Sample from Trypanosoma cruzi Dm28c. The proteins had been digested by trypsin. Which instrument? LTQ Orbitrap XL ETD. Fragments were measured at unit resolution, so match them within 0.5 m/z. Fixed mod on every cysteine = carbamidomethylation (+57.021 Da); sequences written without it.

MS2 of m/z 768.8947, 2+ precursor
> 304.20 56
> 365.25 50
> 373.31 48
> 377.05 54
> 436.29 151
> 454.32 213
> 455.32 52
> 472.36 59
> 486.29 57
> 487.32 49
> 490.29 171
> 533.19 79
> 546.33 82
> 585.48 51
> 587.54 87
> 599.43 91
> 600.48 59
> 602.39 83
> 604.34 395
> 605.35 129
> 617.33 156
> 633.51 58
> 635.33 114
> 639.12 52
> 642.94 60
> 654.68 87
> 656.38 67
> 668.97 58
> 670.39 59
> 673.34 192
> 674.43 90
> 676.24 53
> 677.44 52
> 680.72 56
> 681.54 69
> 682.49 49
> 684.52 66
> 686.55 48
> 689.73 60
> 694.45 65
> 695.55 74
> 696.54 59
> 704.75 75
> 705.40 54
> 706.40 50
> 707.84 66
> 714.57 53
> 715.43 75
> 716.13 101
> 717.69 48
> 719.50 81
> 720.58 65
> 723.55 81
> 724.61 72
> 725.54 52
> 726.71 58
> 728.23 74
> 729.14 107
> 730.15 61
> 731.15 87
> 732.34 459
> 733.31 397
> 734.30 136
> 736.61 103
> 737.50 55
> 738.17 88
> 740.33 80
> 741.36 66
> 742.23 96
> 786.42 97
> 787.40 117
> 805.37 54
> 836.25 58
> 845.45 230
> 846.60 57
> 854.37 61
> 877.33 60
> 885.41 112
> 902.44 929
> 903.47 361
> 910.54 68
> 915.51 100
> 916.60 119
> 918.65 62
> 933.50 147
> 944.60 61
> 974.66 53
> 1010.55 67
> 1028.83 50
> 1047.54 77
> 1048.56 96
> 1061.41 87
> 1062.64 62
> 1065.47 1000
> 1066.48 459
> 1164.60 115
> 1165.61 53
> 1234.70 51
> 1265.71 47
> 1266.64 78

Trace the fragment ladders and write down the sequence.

Since the precursor at m/z 768.8947 has charge 2+, its neutral mass is 1535.775 Da.

y ladder as read from the C-terminus, with water plus a proton (19.018) as the base:
y2 304.20: +285.18 = a gap that fits E + R, or V + W (order open)
y3 490.29: +186.09 = W
y4 604.34: +114.05 = N
y5 732.34: +128.00 = K/Q
y6 845.45: +113.11 = L/I
y7 902.44: +56.99 = G
y8 1065.47: +163.03 = Y
y9 1164.60: +99.13 = V
y10 1265.71: +101.11 = T
Last y -> MH+ (whole peptide): 271.07 = a gap that fits D + R (order open)

Beginning at a proton (1.007), read the b ions from the N-terminus:
b(n) 373.31: +372.30 = tentatively W + W
b(n) 472.36: +99.05 = V
b(n) 635.33: +162.97 = Y
b(n) 805.37: +170.04 = a gap that fits A + V, or G + L/I (order open)
b(n) 933.50: +128.13 = K/Q

The steps fix [271.07]TVYGL(K/Q)NW[285.18], where a mass stands for residues that they leave open. Any L could be I.

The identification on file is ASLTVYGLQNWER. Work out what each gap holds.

271.07: ASL, 271.153 by calculation
285.18: ER, 285.144 by calculation
Whole peptide: calculated 1535.773 Da, measured 1535.775.

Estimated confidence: 99%
Peak labels:
| m/z | ion |
|---|---|
| 304.20 | y2 +ER |
| 490.29 | y3 +W |
| 604.34 | y4 +N |
| 732.34 | y5 +Q |
| 845.45 | y6 +L |
| 902.44 | y7 +G |
| 1065.47 | y8 +Y |
| 1164.60 | y9 +V |
| 1265.71 | y10 +T |
| 373.31 | b4 |
| 472.36 | b5 +V |
| 635.33 | b6 +Y |
| 805.37 | b8 +GL |
| 933.50 | b9 +Q |
| 885.41 | y7-NH3 |
| 1048.56 | y8-NH3 |
| 454.32 | b5-H2O |
| 617.33 | b6-H2O |
| 787.40 | b8-H2O |
| 915.51 | b9-H2O |
| 455.32 | b5-H2O iso1 |
| 605.35 | y4 iso1 |
| 846.60 | y6 iso1 |
| 903.47 | y7 iso1 |
| 1066.48 | y8 iso1 |
| 1165.61 | y9 iso1 |